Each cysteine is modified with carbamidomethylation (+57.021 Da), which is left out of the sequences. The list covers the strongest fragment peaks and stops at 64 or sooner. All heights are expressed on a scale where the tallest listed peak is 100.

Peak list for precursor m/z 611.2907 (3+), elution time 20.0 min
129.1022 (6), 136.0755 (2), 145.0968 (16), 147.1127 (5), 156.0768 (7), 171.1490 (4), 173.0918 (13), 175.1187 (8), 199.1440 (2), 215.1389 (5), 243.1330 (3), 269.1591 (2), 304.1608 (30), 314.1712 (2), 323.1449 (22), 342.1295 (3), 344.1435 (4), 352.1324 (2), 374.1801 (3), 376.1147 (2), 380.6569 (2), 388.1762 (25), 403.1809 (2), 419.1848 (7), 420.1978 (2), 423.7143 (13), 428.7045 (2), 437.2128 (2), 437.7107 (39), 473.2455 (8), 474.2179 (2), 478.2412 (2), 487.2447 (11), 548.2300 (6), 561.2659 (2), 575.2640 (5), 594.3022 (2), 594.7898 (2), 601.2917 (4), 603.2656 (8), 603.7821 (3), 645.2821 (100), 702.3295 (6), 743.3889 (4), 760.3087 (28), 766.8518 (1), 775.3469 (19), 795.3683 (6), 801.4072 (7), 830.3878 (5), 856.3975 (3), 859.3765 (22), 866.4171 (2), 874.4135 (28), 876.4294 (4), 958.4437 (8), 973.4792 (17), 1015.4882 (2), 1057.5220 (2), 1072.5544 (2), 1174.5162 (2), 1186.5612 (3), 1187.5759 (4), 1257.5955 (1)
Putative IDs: {"TAAGHHAEVVVDPEDER": "99%"}
Molecular formula: C76H118N24O29
From protein: Bystin (BYSL, Q13895)
Residues: 115-131
Taxon: Homo sapiens
Explained peaks: 145.0968: a2; 171.1490: int. VV-CO; 173.0918: b2; 175.1187: y1; 199.1440: int. VV; 304.1608: y2; 314.1712: int. VVD; 323.1449: y5++; 342.1295: int. DPE; 380.6569: y6++; 388.1762: b8++; 403.1809: int. AGHH; 419.1848: y3; 420.1978: b5-H2O; 428.7045: b9-H2O++; 437.2128: int. HAEV; 437.7107: b9++; 478.2412: b10-H2O++; 487.2447: b10++; 548.2300: y4; 575.2640: b6; 645.2821: y5; 760.3087: y6; 775.3469: b8; 830.3878: y15++; 856.3975: b9-H2O; 859.3765: y7; 874.4135: b9; 958.4437: y8; 973.4792: b10; 1057.5220: y9; 1072.5544: b11; 1186.5612: y10; 1187.5759: b12; 1257.5955: y11

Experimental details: The analysed material came from Homo sapiens. Experimental condition: strain: K562; treatment: none (nuclear proteome); extract: nuclear extract, FASP digest; method: label-free, SAX fractionation; fraction: SAX pH 4. Fragment ions were generated by HCD.